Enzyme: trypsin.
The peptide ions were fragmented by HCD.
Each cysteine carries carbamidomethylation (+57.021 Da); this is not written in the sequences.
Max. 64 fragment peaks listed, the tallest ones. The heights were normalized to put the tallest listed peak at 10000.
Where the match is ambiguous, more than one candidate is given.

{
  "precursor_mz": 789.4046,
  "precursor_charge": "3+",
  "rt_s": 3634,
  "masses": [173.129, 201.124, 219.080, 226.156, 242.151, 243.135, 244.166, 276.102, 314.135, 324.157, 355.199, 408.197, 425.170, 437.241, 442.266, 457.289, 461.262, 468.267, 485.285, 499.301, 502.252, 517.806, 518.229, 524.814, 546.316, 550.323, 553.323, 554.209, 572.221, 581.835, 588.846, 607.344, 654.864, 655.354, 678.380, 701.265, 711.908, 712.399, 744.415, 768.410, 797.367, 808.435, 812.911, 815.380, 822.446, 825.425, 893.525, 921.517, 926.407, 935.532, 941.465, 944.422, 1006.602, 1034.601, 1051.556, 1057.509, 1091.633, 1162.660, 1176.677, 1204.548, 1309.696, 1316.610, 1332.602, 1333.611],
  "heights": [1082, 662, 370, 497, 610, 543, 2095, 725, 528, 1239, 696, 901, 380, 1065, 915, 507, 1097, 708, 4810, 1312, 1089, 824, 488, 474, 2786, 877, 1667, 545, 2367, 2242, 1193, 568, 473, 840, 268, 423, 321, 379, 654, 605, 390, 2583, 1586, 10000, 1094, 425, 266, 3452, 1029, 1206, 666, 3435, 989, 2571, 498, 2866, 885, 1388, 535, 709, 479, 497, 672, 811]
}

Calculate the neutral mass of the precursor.
The neutral mass is 2365.192 Da, from (m/z − 1.00728) × 3.

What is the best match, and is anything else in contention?
RSLQPPELIGAM[+15.9949]LEPTDEEPK
P(correct): 99%
Other candidates: none

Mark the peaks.
- 244.166: y_2
- 502.252: y_4
- 815.380: y_7
- 408.197: y_7++
- 944.422: y_8
- 1057.509: y_9
- 1204.548: y_10
- 1332.602: y_12
- 941.465: y_17++
- 485.285: b_4
- 808.435: b_7
- 921.517: b_8
- 461.262: b_8++
- 1034.601: b_9
- 517.806: b_9++
- 1091.633: b_10
- 546.316: b_10++
- 1162.660: b_11
- 581.835: b_11++
- 1309.696: b_12
- 655.354: b_12++
- 226.156: y_2-H2O
- 355.199: y_3-H2O
- 797.367: y_7-H2O
- 926.407: y_8-H2O
- 457.289: a_4
- 893.525: a_8
- 1006.602: a_9
- 173.129: int(SL-CO)
- 201.124: int(SL)
- 219.080: int(AM[+15.9949])
- 242.151: int(LQ)
- 243.135: int(EL)
- 276.102: int(GAM[+15.9949])
- 314.135: int(PTD)
- 324.157: int(PPE)
- 437.241: int(PPEL)
- 550.323: int(PPELI)
- 572.221: int(PTDEE)
- 607.344: int(PPELIG)
- 1333.611: y_12 13C

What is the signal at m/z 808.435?
Ion b_7 is the peak at m/z 808.435: the first 7 residues (RSLQPPE), charge 1+.

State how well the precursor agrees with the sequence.
That is an error of +3.6 ppm, since the calculated m/z is 789.4018.

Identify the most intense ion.
That peak, m/z 815.380, is y_7: the last 7 residues (PTDEEPK), charge 1+.

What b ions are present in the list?
b4, b7, b8, b9, b10, b11 and b12.